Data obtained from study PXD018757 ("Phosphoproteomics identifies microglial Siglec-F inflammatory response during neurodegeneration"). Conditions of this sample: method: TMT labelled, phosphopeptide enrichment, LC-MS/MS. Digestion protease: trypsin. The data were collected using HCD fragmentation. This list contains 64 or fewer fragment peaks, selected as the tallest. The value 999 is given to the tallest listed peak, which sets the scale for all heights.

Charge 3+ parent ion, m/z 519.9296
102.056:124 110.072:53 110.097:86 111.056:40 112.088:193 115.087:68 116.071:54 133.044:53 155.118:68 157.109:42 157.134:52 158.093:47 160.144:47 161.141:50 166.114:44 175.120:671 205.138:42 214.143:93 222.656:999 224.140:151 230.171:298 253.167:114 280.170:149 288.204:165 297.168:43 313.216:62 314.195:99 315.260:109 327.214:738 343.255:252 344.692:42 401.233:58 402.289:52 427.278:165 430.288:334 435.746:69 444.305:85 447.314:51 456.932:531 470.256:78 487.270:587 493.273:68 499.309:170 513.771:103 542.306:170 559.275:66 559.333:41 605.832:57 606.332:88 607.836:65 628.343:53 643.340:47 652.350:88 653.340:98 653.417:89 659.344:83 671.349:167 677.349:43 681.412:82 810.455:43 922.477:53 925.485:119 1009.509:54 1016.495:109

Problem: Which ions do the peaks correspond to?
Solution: 175.120 = y(1); 166.114 = y(2)(2+); 444.305 = y(3); 222.656 = y(3)(2+); 559.333 = y(4); 280.170 = y(4)(2+); 344.692 = y(5)(2+); 401.233 = y(6)(2+); 343.255 = b(1); 430.288 = b(2); 157.109 = y(1)-H2O; 158.093 = y(1)-NH3; 314.195 = y(2)-NH3; 427.278 = y(3)-NH3; 214.143 = y(3)-NH3(2+); 542.306 = y(4)-NH3; 671.349 = y(5)-NH3; 435.746 = y(7)-H3PO4(2+); 559.275 = y(9)-H3PO4(2+); 659.344 = b(4)-H3PO4; 1016.495 = b(7)-H3PO4; 643.340 = b(9)-H3PO4(2+); 315.260 = a(1); 402.289 = a(2); 487.270 = precursor-H3PO4(3+); 102.056 = Imm-E; 112.088 = Imm-R-NH3; 133.044 = Imm-C(cam); 230.171 = cleaved tag

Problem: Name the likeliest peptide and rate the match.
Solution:
1. (+229.16)-LSC(+57.02)S(+79.97)LEDLRR - 99%

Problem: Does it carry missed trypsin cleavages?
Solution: 1 found, after R9.